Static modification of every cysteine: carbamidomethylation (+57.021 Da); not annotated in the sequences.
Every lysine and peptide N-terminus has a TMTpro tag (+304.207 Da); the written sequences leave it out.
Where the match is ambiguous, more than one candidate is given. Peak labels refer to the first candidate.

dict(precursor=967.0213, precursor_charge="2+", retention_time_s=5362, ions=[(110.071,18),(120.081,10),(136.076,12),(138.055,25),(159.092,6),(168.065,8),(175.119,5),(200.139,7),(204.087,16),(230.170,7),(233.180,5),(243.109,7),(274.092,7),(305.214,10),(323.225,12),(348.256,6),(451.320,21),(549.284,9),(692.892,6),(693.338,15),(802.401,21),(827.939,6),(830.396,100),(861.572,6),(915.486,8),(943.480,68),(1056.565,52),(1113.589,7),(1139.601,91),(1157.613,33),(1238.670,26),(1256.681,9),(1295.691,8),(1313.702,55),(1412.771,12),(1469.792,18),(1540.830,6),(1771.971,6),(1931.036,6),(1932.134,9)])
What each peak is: 549.284: b2; 693.338: b4; 830.396: b5; 943.480: b6; 1056.565: b7; 1157.613: b8; 1256.681: b9; 1313.702: b10; 1412.771: b11; 1469.792: b12; 1540.830: b13; 827.939: b14(2+); 1139.601: b8-18; 1238.670: b9-18; 1295.691: b10-18; 802.401: a5; 915.486: a6; 243.109: int GAN; 110.071: immonium H; 120.081: immonium F; 305.214: whole tag
Assignment: EDGSHILTVGVGANIF (near certain)
Theoretical neutral mass: 1932.0277 Da | Matched intensity: 77% | Bonds covered: 12 of 15 | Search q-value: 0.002 | Organism: Rattus norvegicus | Measured neutral mass: 1932.028 Da

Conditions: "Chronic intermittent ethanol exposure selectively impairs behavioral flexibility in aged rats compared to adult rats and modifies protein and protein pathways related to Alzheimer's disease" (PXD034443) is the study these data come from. Material from Rattus norvegicus was analysed. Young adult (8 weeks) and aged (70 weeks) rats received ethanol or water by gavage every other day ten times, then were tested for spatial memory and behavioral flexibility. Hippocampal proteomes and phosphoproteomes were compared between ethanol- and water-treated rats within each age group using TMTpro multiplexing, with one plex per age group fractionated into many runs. The sample: material: hippocampus; time: aged (70 weeks old at start); tmt mix: ethanol gavage and water gavage rats; fraction: 24. Enzyme used for proteolysis: trypsin. Measurements were performed with Q Exactive HF as the instrument.